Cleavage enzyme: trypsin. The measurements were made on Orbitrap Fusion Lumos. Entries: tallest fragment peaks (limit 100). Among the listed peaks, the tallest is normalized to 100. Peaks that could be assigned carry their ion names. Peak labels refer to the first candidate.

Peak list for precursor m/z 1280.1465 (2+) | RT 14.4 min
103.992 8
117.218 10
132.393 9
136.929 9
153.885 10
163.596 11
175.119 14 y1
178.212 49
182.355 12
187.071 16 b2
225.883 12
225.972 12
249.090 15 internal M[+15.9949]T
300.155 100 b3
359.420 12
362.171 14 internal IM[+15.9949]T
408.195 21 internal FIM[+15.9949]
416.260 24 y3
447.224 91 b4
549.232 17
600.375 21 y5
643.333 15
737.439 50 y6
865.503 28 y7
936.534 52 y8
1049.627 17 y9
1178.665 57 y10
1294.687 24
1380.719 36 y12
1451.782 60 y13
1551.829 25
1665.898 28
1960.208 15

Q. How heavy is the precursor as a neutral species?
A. That works out to 2558.278 Da: (m/z − 1.00728) × 2.

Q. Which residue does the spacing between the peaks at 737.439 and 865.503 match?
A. Observed 128.064, residue mass 128.059, matched to glutamine (Q).

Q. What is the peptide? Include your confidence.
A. DAIFIM[+15.9949]TSNVASDEIAQHALQLR (prob. 99%)